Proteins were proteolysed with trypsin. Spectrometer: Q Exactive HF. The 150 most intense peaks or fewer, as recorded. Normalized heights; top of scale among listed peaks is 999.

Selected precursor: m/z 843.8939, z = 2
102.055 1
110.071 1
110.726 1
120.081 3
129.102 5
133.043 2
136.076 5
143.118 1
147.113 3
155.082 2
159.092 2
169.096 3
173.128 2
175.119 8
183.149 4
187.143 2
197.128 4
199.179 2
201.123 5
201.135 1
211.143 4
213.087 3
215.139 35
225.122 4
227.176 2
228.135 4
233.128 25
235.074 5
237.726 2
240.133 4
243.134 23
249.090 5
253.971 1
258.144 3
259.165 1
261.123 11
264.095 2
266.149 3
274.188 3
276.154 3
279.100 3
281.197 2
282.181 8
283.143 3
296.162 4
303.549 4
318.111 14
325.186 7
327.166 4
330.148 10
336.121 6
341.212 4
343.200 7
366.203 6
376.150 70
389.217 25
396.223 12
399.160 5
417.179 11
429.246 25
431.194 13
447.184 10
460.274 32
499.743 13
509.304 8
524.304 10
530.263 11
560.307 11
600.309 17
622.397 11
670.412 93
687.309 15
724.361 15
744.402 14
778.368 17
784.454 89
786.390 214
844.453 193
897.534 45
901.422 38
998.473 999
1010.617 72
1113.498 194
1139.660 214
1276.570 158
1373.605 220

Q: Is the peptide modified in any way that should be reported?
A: No, none.

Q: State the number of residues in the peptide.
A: Length: 13 residues.

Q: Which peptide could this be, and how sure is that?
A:
- ELAPYDPDWYYVR, probability 0.99

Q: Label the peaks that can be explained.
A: 102.055 a1+; 136.076 immonium Y; 159.092 immonium W; 169.096 internal AP; 175.119 y1+; 213.087 internal DP; 215.139 a2+; 225.122 b2-H2O+; 233.128 internal PY-CO; 243.134 b2+; 261.123 internal PY; 274.188 y2+; 279.100 internal YD; 282.181 internal LAP; 296.162 b3-H2O+; 376.150 internal PYD; 447.184 internal APYD; 499.743 y7++; 600.309 y4+; 687.309 y10++; 786.390 y5+; 901.422 y6+; 998.473 y7+; 1113.498 y8+; 1276.570 y9+; 1373.605 y10+
Further peaks fit a co-eluting peptide: ISM[+15.9949]TVELINPIAIEK/2 at m/z 843.97, with 147.113 y1+; 201.123 b2+; 276.154 y2+; 460.274 y4+; 670.412 y6+; 784.454 y7+; 897.534 y8+; 1010.617 y9+; 1139.660 y10+